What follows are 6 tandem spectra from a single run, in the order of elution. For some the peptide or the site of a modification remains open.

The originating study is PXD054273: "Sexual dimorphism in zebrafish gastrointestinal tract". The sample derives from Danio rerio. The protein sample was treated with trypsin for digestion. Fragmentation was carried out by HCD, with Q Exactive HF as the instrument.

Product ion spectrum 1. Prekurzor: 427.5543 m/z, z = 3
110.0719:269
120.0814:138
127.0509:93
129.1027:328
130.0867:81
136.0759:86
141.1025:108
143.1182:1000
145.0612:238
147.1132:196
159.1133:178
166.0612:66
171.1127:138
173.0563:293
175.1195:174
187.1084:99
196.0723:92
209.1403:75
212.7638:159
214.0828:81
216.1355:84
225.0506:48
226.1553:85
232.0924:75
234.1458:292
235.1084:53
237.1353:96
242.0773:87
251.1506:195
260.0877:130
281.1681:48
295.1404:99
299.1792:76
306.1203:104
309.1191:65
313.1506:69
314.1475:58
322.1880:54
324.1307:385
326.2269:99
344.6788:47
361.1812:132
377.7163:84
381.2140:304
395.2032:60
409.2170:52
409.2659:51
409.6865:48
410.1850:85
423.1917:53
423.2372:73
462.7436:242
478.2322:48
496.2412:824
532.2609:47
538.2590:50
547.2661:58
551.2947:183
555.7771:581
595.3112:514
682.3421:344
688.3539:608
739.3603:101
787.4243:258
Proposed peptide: GLGEHVHQTFR - 0.99
Peak identities:
110.0719:269 [Imm-H]
120.0814:138 [Imm-F]
127.0509:93 [unknown]
129.1027:328 [unknown]
130.0867:81 [unknown]
136.0759:86 [unknown]
141.1025:108 [unknown]
143.1182:1000 [a2]
145.0612:238 [unknown]
147.1132:196 [unknown]
159.1133:178 [unknown]
166.0612:66 [unknown]
171.1127:138 [b2]
173.0563:293 [unknown]
175.1195:174 [y1]
187.1084:99 [unknown]
196.0723:92 [unknown]
209.1403:75 [unknown]
212.7638:159 [unknown]
214.0828:81 [unknown]
216.1355:84 [unknown]
225.0506:48 [unknown]
226.1553:85 [unknown]
232.0924:75 [unknown]
234.1458:292 [unknown]
235.1084:53 [unknown]
237.1353:96 [unknown]
242.0773:87 [unknown]
251.1506:195 [unknown]
260.0877:130 [unknown]
281.1681:48 [unknown]
295.1404:99 [unknown]
299.1792:76 [unknown]
306.1203:104 [internal GEH-H2O]
309.1191:65 [unknown]
313.1506:69 [unknown]
314.1475:58 [unknown]
322.1880:54 [y2]
324.1307:385 [internal GEH]
326.2269:99 [unknown]
344.6788:47 [y5++]
361.1812:132 [unknown]
377.7163:84 [unknown]
381.2140:304 [unknown]
395.2032:60 [unknown]
409.2170:52 [unknown]
409.2659:51 [unknown]
409.6865:48 [unknown]
410.1850:85 [unknown]
423.1917:53 [unknown]
423.2372:73 [y3]
462.7436:242 [y7++]
478.2322:48 [unknown]
496.2412:824 [unknown]
532.2609:47 [unknown]
538.2590:50 [unknown]
547.2661:58 [y9-NH3++]
551.2947:183 [y4]
555.7771:581 [y9++]
595.3112:514 [unknown]
682.3421:344 [unknown]
688.3539:608 [y5]
739.3603:101 [unknown]
787.4243:258 [y6]

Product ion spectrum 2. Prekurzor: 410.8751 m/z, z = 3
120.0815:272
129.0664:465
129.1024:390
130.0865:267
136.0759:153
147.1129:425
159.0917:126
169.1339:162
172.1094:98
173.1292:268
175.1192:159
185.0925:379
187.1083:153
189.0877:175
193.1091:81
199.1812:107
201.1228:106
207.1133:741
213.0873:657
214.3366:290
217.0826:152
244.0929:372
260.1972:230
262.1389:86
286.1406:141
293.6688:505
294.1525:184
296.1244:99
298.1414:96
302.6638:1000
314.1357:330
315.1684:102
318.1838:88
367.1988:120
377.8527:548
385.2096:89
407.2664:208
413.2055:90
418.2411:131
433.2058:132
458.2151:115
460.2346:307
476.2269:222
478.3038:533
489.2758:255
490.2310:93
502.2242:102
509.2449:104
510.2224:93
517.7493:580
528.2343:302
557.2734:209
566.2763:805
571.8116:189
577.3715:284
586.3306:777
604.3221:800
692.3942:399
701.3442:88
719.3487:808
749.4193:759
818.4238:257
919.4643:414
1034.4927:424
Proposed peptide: VPDTVDWRDK - 0.99
Peak identities:
120.0815:272 [unknown]
129.0664:465 [unknown]
129.1024:390 [y1-H2O]
130.0865:267 [y1-NH3]
136.0759:153 [unknown]
147.1129:425 [y1]
159.0917:126 [Imm-W]
169.1339:162 [a2]
172.1094:98 [unknown]
173.1292:268 [unknown]
175.1192:159 [unknown]
185.0925:379 [unknown]
187.1083:153 [unknown]
189.0877:175 [unknown]
193.1091:81 [unknown]
199.1812:107 [unknown]
201.1228:106 [unknown]
207.1133:741 [unknown]
213.0873:657 [unknown]
214.3366:290 [unknown]
217.0826:152 [unknown]
244.0929:372 [unknown]
260.1972:230 [unknown]
262.1389:86 [y2]
286.1406:141 [unknown]
293.6688:505 [unknown]
294.1525:184 [y4-NH3++]
296.1244:99 [internal PDT-H2O]
298.1414:96 [unknown]
302.6638:1000 [y4++]
314.1357:330 [internal PDT]
315.1684:102 [unknown]
318.1838:88 [unknown]
367.1988:120 [unknown]
377.8527:548 [y9+++]
385.2096:89 [a4]
407.2664:208 [unknown]
413.2055:90 [b4]
418.2411:131 [y3]
433.2058:132 [unknown]
458.2151:115 [internal DWR]
460.2346:307 [y7++]
476.2269:222 [unknown]
478.3038:533 [unknown]
489.2758:255 [unknown]
490.2310:93 [unknown]
502.2242:102 [unknown]
509.2449:104 [unknown]
510.2224:93 [unknown]
517.7493:580 [y8++]
528.2343:302 [internal PDTVD]
557.2734:209 [y9-H2O++]
566.2763:805 [y9++]
571.8116:189 [unknown]
577.3715:284 [unknown]
586.3306:777 [unknown]
604.3221:800 [y4]
692.3942:399 [unknown]
701.3442:88 [y5-H2O]
719.3487:808 [y5]
749.4193:759 [unknown]
818.4238:257 [y6]
919.4643:414 [y7]
1034.4927:424 [y8]

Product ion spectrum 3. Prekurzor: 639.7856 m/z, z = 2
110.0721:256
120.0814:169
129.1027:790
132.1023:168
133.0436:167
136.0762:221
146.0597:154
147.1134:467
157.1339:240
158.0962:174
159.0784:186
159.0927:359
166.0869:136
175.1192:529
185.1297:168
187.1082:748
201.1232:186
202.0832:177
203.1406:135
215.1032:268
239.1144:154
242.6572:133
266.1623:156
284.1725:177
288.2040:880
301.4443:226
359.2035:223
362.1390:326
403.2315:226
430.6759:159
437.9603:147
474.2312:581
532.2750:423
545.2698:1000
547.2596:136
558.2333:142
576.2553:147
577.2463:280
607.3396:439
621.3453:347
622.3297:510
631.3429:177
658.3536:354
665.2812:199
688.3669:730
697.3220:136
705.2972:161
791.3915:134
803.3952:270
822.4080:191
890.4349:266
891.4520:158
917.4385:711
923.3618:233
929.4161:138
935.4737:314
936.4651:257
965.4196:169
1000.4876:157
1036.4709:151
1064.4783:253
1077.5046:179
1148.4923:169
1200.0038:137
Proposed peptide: DVM[+15.9949]NDGVEDLR - 0.99
Peak identities:
110.0721:256 [unknown]
120.0814:169 [unknown]
129.1027:790 [unknown]
132.1023:168 [unknown]
133.0436:167 [unknown]
136.0762:221 [unknown]
146.0597:154 [unknown]
147.1134:467 [unknown]
157.1339:240 [unknown]
158.0962:174 [unknown]
159.0784:186 [unknown]
159.0927:359 [unknown]
166.0869:136 [unknown]
175.1192:529 [y1]
185.1297:168 [unknown]
187.1082:748 [a2]
201.1232:186 [unknown]
202.0832:177 [unknown]
203.1406:135 [unknown]
215.1032:268 [b2]
239.1144:154 [unknown]
242.6572:133 [unknown]
266.1623:156 [unknown]
284.1725:177 [unknown]
288.2040:880 [y2]
301.4443:226 [unknown]
359.2035:223 [unknown]
362.1390:326 [b3]
403.2315:226 [y3]
430.6759:159 [unknown]
437.9603:147 [unknown]
474.2312:581 [unknown]
532.2750:423 [y4]
545.2698:1000 [unknown]
547.2596:136 [unknown]
558.2333:142 [unknown]
576.2553:147 [unknown]
577.2463:280 [unknown]
607.3396:439 [unknown]
621.3453:347 [unknown]
622.3297:510 [unknown]
631.3429:177 [y5]
658.3536:354 [unknown]
665.2812:199 [unknown]
688.3669:730 [y6]
697.3220:136 [unknown]
705.2972:161 [unknown]
791.3915:134 [unknown]
803.3952:270 [y7]
822.4080:191 [unknown]
890.4349:266 [unknown]
891.4520:158 [unknown]
917.4385:711 [y8]
923.3618:233 [unknown]
929.4161:138 [unknown]
935.4737:314 [unknown]
936.4651:257 [unknown]
965.4196:169 [unknown]
1000.4876:157 [unknown]
1036.4709:151 [unknown]
1064.4783:253 [y9]
1077.5046:179 [unknown]
1148.4923:169 [unknown]
1200.0038:137 [unknown]

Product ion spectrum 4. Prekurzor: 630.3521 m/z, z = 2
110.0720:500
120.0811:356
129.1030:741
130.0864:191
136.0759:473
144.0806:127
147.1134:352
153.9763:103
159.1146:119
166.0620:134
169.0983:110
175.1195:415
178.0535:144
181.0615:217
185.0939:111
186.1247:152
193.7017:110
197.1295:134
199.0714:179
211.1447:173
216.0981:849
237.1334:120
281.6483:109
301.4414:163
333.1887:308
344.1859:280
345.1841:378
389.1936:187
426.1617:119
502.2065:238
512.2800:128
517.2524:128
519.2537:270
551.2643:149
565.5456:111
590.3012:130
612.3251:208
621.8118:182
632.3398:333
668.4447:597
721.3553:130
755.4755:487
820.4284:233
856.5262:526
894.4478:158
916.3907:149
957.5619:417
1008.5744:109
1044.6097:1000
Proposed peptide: SQSTTSPAVLIR - 0.99
Peak identities:
110.0720:500 [unknown]
120.0811:356 [unknown]
129.1030:741 [unknown]
130.0864:191 [unknown]
136.0759:473 [unknown]
144.0806:127 [unknown]
147.1134:352 [unknown]
153.9763:103 [unknown]
159.1146:119 [unknown]
166.0620:134 [unknown]
169.0983:110 [unknown]
175.1195:415 [y1]
178.0535:144 [unknown]
181.0615:217 [unknown]
185.0939:111 [unknown]
186.1247:152 [unknown]
193.7017:110 [unknown]
197.1295:134 [unknown]
199.0714:179 [b2-NH3]
211.1447:173 [unknown]
216.0981:849 [b2]
237.1334:120 [unknown]
281.6483:109 [unknown]
301.4414:163 [unknown]
333.1887:308 [unknown]
344.1859:280 [unknown]
345.1841:378 [unknown]
389.1936:187 [unknown]
426.1617:119 [unknown]
502.2065:238 [unknown]
512.2800:128 [unknown]
517.2524:128 [unknown]
519.2537:270 [unknown]
551.2643:149 [unknown]
565.5456:111 [unknown]
590.3012:130 [unknown]
612.3251:208 [unknown]
621.8118:182 [unknown]
632.3398:333 [unknown]
668.4447:597 [y6]
721.3553:130 [unknown]
755.4755:487 [y7]
820.4284:233 [unknown]
856.5262:526 [y8]
894.4478:158 [unknown]
916.3907:149 [unknown]
957.5619:417 [y9]
1008.5744:109 [unknown]
1044.6097:1000 [y10]

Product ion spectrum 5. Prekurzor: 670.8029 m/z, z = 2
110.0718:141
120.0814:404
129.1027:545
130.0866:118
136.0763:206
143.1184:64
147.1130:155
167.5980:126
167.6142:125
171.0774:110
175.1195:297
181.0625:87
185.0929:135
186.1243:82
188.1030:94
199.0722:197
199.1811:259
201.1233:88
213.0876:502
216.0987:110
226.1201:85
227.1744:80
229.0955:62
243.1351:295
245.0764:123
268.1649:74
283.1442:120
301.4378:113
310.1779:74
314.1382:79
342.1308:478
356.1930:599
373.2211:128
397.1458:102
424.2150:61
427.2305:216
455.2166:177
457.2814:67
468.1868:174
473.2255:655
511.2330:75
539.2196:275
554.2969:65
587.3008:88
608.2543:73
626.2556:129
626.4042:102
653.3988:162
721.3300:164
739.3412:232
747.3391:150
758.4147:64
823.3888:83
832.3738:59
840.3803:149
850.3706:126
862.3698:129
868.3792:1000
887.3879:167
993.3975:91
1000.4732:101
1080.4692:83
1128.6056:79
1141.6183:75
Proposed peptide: GSDHAASLEPDEL - 0.99
Peak identities:
110.0718:141 [Imm-H]
120.0814:404 [unknown]
129.1027:545 [unknown]
130.0866:118 [unknown]
136.0763:206 [unknown]
143.1184:64 [unknown]
147.1130:155 [unknown]
167.5980:126 [unknown]
167.6142:125 [unknown]
171.0774:110 [unknown]
175.1195:297 [unknown]
181.0625:87 [unknown]
185.0929:135 [unknown]
186.1243:82 [unknown]
188.1030:94 [unknown]
199.0722:197 [unknown]
199.1811:259 [unknown]
201.1233:88 [unknown]
213.0876:502 [unknown]
216.0987:110 [unknown]
226.1201:85 [unknown]
227.1744:80 [unknown]
229.0955:62 [unknown]
243.1351:295 [y2-H2O]
245.0764:123 [unknown]
268.1649:74 [unknown]
283.1442:120 [unknown]
301.4378:113 [unknown]
310.1779:74 [unknown]
314.1382:79 [unknown]
342.1308:478 [internal EPD]
356.1930:599 [unknown]
373.2211:128 [unknown]
397.1458:102 [b4]
424.2150:61 [unknown]
427.2305:216 [unknown]
455.2166:177 [y4-H2O]
457.2814:67 [unknown]
468.1868:174 [b5]
473.2255:655 [y4]
511.2330:75 [unknown]
539.2196:275 [b6]
554.2969:65 [unknown]
587.3008:88 [unknown]
608.2543:73 [b7-H2O]
626.2556:129 [b7]
626.4042:102 [unknown]
653.3988:162 [unknown]
721.3300:164 [b8-H2O]
739.3412:232 [b8]
747.3391:150 [unknown]
758.4147:64 [unknown]
823.3888:83 [unknown]
832.3738:59 [unknown]
840.3803:149 [unknown]
850.3706:126 [b9-H2O]
862.3698:129 [unknown]
868.3792:1000 [b9]
887.3879:167 [unknown]
993.3975:91 [unknown]
1000.4732:101 [unknown]
1080.4692:83 [b11]
1128.6056:79 [unknown]
1141.6183:75 [unknown]

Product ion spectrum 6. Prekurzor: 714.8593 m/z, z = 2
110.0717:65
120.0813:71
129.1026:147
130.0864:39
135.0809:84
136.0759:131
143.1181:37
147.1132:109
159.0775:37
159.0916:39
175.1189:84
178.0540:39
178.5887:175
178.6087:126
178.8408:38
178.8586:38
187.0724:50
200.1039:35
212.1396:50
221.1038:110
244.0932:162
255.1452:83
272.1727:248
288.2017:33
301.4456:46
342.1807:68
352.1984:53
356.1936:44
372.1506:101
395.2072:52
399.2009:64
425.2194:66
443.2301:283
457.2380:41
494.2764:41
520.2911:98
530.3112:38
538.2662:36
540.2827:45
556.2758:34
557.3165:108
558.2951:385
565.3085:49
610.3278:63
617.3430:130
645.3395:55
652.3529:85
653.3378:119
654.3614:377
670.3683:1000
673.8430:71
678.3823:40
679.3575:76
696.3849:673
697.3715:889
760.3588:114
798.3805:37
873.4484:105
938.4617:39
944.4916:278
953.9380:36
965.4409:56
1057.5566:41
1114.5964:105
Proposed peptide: DAQLQLDDALRGN - 0.60 / something else - 0.40
Peak identities:
110.0717:65 [unknown]
120.0813:71 [unknown]
129.1026:147 [unknown]
130.0864:39 [unknown]
135.0809:84 [unknown]
136.0759:131 [unknown]
143.1181:37 [unknown]
147.1132:109 [unknown]
159.0775:37 [a2]
159.0916:39 [unknown]
175.1189:84 [unknown]
178.0540:39 [unknown]
178.5887:175 [unknown]
178.6087:126 [unknown]
178.8408:38 [unknown]
178.8586:38 [unknown]
187.0724:50 [b2]
200.1039:35 [unknown]
212.1396:50 [unknown]
221.1038:110 [unknown]
244.0932:162 [unknown]
255.1452:83 [unknown]
272.1727:248 [unknown]
288.2017:33 [unknown]
301.4456:46 [unknown]
342.1807:68 [unknown]
352.1984:53 [unknown]
356.1936:44 [unknown]
372.1506:101 [unknown]
395.2072:52 [unknown]
399.2009:64 [unknown]
425.2194:66 [unknown]
443.2301:283 [unknown]
457.2380:41 [unknown]
494.2764:41 [unknown]
520.2911:98 [unknown]
530.3112:38 [y5]
538.2662:36 [b5-H2O]
540.2827:45 [unknown]
556.2758:34 [b5]
557.3165:108 [unknown]
558.2951:385 [unknown]
565.3085:49 [unknown]
610.3278:63 [unknown]
617.3430:130 [unknown]
645.3395:55 [y6]
652.3529:85 [unknown]
653.3378:119 [unknown]
654.3614:377 [unknown]
670.3683:1000 [unknown]
673.8430:71 [unknown]
678.3823:40 [unknown]
679.3575:76 [unknown]
696.3849:673 [unknown]
697.3715:889 [unknown]
760.3588:114 [y7]
798.3805:37 [unknown]
873.4484:105 [y8]
938.4617:39 [unknown]
944.4916:278 [unknown]
953.9380:36 [unknown]
965.4409:56 [unknown]
1057.5566:41 [unknown]
1114.5964:105 [y10]